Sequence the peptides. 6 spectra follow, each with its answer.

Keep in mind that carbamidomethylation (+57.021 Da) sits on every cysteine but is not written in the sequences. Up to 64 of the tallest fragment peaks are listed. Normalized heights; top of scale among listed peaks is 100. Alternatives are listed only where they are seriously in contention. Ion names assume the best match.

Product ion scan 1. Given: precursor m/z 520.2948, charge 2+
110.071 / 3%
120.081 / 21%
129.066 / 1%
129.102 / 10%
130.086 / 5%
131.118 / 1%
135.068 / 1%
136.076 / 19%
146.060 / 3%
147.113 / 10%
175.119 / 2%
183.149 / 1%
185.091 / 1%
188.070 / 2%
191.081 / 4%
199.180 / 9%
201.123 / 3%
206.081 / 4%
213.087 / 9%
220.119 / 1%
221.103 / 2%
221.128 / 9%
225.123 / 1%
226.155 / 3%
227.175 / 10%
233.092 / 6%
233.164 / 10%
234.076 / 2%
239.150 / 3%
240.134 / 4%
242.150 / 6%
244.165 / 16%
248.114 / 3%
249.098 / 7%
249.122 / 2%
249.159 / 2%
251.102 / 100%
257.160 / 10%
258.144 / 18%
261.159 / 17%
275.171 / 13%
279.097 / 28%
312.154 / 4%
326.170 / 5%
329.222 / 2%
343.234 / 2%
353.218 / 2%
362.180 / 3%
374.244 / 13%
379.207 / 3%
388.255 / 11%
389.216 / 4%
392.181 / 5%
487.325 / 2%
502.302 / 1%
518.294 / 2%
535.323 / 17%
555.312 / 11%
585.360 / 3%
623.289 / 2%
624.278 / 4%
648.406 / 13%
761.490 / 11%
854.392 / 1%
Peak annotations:
- a2, 251.102
- b2, 279.097
- immonium F, 120.081
- immonium Y, 136.076
- y2-NH3, 258.144
- y4, 535.323
- internal-IF, 261.159
- y5, 648.406
- internal-LIF, 374.244
- y2, 275.171
- y6, 761.490
- y3, 388.255
- internal-LI, 227.175
- internal-IF-CO, 233.164
- y1, 147.113
- y1-H2O, 129.102
- y2-H2O, 257.160
- internal-LI-CO, 199.180
- internal-LQ, 242.150
- y1-NH3, 130.086
- b3, 392.181
- internal-FLQ, 389.216
- y4-NH3, 518.294
- internal-LIFL, 487.325
- internal-IFLQ, 502.302
Call: DYLIFLQK - confident, 99%
Monoisotopic mass: 1038.5750 Da; Matched intensity: 73%; Bond coverage: 6 of 7; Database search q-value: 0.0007

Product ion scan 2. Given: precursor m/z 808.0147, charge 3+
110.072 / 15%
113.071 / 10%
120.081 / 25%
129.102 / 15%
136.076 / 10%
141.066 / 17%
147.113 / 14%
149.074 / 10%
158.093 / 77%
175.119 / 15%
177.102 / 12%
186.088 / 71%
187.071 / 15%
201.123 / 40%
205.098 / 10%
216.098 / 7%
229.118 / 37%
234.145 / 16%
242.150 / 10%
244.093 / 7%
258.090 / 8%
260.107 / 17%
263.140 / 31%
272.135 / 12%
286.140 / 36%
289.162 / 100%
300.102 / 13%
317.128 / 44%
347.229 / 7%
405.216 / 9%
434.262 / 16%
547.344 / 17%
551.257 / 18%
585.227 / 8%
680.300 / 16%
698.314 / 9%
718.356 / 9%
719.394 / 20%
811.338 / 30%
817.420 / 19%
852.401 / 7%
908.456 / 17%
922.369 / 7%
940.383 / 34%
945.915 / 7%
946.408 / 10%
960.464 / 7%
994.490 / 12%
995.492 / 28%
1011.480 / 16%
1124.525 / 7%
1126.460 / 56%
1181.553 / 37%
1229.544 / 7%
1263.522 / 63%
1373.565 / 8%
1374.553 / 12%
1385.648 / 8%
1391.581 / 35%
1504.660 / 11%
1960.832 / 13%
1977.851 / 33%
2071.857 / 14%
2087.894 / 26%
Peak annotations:
- y2, 289.162
- a2, 158.093
- b2, 186.088
- y9, 1263.522
- y8, 1126.460
- b3, 317.128
- y10, 1391.581
- y7, 940.383
- y16, 1977.851
- y6, 811.338
- y17-H2O, 2087.894
- immonium F, 120.081
- y4, 551.257
- internal-MQ, 260.107
- y5, 680.300
- y1, 175.119
- immonium H, 110.072
- b3-NH3, 300.102
- y16-NH3, 1960.832
- y10-NH3, 1374.553
- y2-NH3, 272.135
- y11, 1504.660
- internal-IQ, 242.150
- y10-H2O, 1373.565
- internal-QS, 216.098
- y7-H2O, 922.369
- y15^2, 945.915
Call: NAMQSGTNNIQHWEMEFDNR - confident, 99%
Monoisotopic mass: 2421.0226 Da; Matched intensity: 57%; Bond coverage: 14 of 19; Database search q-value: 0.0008

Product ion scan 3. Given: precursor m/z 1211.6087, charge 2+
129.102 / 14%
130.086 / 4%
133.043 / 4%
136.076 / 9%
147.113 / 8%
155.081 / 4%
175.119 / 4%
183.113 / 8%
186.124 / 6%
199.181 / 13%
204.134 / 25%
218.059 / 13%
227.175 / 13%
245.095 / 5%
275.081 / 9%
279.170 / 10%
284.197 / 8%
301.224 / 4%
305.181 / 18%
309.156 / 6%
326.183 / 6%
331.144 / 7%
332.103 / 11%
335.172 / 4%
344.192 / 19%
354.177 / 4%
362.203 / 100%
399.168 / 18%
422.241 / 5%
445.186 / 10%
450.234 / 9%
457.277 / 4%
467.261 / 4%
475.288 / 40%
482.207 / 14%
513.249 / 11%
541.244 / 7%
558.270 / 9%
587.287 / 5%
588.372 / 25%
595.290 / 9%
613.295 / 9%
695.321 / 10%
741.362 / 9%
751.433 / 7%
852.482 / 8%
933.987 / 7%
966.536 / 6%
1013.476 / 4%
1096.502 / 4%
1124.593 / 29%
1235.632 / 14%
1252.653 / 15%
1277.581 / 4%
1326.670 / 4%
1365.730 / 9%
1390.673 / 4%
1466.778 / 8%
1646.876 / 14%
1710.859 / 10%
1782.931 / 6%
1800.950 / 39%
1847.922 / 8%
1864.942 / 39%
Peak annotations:
- y4, 362.203
- y5, 475.288
- y18-CH4SO, 1800.950
- y18, 1864.942
- y11, 1124.593
- y2, 204.134
- y6, 588.372
- y4-H2O, 344.192
- internal-PGPM[Oxidation], 399.168
- y3, 305.181
- y12, 1252.653
- y16-CH4SO, 1646.876
- y12-NH3, 1235.632
- y1-H2O, 129.102
- b2, 227.175
- internal-GC, 218.059
- a2, 199.181
- internal-GCN, 332.103
- y16, 1710.859
- b7-NH3, 695.321
- internal-LGCN, 445.186
- b5, 558.270
- y13, 1365.730
- internal-CN, 275.081
- immonium Y, 136.076
- b3, 284.197
- y1, 147.113
- y8, 852.482
- y18-NH3, 1847.922
- y14, 1466.778
- y7, 751.433
- b5-NH3, 541.244
- internal-LGC, 331.144
- y2-H2O, 186.124
- internal-PM[Oxidation], 245.095
- internal-PM[Oxidation]TLQ, 587.287
- y5-H2O, 457.277
- internal-PG, 155.081
- immonium C(cam), 133.043
- y1-NH3, 130.086
Call: ILGCNPGPM[Oxidation]TLQGTNTYLIGTGK - confident, 99%
Monoisotopic mass: 2421.2032 Da; Matched intensity: 80%; Bond coverage: 16 of 22; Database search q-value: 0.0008

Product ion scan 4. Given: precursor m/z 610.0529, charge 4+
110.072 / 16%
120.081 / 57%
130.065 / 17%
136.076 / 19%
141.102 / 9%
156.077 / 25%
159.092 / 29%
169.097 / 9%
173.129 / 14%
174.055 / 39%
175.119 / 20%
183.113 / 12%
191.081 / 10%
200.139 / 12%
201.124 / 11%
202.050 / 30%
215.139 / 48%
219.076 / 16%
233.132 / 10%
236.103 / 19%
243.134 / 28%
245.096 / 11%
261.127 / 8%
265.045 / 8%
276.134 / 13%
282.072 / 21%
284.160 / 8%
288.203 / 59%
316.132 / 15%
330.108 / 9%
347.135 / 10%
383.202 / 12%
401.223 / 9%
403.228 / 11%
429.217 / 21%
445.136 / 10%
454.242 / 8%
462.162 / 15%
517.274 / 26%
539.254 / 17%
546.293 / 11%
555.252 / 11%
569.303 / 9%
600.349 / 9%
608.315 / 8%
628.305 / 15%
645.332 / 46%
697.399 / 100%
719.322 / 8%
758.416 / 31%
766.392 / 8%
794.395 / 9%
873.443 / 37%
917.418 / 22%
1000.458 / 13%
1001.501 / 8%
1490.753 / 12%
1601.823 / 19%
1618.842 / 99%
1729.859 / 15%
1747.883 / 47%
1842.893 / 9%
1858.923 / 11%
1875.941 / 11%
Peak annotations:
- y6, 697.399
- y13, 1618.842
- immonium F, 120.081
- a2, 215.139
- y14, 1747.883
- immonium W, 159.092
- b2, 243.134
- y13-NH3, 1601.823
- internal-PER, 383.202
- y15-NH3, 1858.923
- y15, 1875.941
- y5, 600.349
- internal-PERPQW, 794.395
- internal-PERPQ, 608.315
- internal-PAER, 454.242
Call: LEGDFQEPERPQWQPAERPK - probable, 90%
Monoisotopic mass: 2436.1822 Da; Matched intensity: 38%; Bond coverage: 6 of 19; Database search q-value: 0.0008

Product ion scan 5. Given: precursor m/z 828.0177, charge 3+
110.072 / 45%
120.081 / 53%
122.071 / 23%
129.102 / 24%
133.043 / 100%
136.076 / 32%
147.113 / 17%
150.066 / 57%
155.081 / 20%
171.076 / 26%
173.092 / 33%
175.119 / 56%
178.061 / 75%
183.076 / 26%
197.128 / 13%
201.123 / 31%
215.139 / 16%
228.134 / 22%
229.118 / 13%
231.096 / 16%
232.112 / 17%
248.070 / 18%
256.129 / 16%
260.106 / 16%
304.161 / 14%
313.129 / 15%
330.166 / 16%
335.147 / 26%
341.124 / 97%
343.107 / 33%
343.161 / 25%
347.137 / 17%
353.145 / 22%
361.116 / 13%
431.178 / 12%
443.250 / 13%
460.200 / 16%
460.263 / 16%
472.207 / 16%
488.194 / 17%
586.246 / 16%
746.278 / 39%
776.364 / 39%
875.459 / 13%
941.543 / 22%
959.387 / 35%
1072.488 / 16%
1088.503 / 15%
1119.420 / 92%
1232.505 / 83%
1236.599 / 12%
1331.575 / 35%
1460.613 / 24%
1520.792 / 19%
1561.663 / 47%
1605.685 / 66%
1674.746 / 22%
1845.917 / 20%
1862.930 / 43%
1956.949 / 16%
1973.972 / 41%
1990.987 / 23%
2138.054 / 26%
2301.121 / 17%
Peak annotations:
- immonium C(cam), 133.043
- y8, 1119.420
- y9, 1232.505
- y1, 175.119
- y12, 1561.663
- immonium H, 110.072
- y5, 746.278
- y10, 1331.575
- y7, 959.387
- a2, 173.092
- b3-H2O, 343.107
- b2-H2O, 183.076
- y2, 335.147
- y11, 1460.613
- y13, 1674.746
- internal-SCV, 347.137
- internal-NVCN, 488.194
- y3, 472.207
- y4, 586.246
- internal-TEV, 330.166
- internal-VLTE, 443.250
- b3, 361.116
Call: EACTSCVLTEVICNVCNHCR - confident, 99%
Monoisotopic mass: 2481.0327 Da; Matched intensity: 42%; Bond coverage: 13 of 19; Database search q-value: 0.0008

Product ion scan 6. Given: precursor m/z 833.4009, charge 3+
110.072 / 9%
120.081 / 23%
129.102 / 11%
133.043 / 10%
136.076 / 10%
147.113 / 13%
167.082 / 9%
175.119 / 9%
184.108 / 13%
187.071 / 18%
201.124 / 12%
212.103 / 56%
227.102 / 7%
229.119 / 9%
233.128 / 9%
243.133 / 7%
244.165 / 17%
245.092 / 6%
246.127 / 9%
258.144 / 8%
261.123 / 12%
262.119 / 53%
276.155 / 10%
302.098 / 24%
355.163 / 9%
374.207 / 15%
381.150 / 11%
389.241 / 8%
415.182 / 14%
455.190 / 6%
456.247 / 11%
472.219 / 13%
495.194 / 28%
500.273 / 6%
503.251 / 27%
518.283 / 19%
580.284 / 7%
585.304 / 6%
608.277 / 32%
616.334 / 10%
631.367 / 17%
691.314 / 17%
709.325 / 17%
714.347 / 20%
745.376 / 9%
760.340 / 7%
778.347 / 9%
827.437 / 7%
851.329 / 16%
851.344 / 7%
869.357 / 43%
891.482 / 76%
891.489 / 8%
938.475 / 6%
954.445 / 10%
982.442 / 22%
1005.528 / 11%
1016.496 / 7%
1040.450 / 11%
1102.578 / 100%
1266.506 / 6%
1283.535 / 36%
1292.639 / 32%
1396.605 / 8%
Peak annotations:
- y9, 1102.578
- y7, 891.482
- internal-PN, 212.103
- b7, 869.357
- b11, 1283.535
- b5, 608.277
- b4, 495.194
- internal-PYIE, 503.251
- internal-GED, 302.098
- b8, 982.442
- internal-PNPYIE, 714.347
- y4, 518.283
- internal-GE, 187.071
- b6, 709.325
- b6-H2O, 691.314
- y5, 631.367
- internal-PYI, 374.207
- internal-IGED, 415.182
- y1, 147.113
- internal-PN-CO, 184.108
- internal-PNPY, 472.219
- internal-PY, 261.123
- internal-DI-CO, 201.124
- y8, 1005.528
- b3, 381.150
- y1-H2O, 129.102
- y2, 276.155
- immonium C(cam), 133.043
- a8, 954.445
- internal-PYIEI, 616.334
- immonium Y, 136.076
- immonium H, 110.072
- internal-DI, 229.119
- internal-PY-CO, 233.128
- internal-PYIEIE, 745.376
- b6^2, 355.163
- y2-H2O, 258.144
- y3, 389.241
- b12, 1396.605
- a5, 580.284
- b7-H2O, 851.344
- internal-IE, 243.133
- y4-H2O, 500.273
- internal-PNPYI, 585.304
- b11-NH3, 1266.506
Call: NEHNITCIGEDIPNPYIEIEK - confident, 99%
Monoisotopic mass: 2497.1795 Da; Matched intensity: 77%; Bond coverage: 15 of 20; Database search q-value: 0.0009

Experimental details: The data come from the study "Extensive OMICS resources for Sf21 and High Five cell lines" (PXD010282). Species in the dataset: Spodoptera frugiperda and Trichoplusia ni. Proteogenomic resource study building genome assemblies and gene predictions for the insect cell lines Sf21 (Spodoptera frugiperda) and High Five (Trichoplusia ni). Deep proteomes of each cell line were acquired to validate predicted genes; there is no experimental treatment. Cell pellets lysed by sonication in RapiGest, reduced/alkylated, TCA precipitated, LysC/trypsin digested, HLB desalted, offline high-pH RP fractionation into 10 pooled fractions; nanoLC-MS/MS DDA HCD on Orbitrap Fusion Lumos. The protease here was trypsin. Fragments with a clear isotope pattern were recalculated as singly charged ions.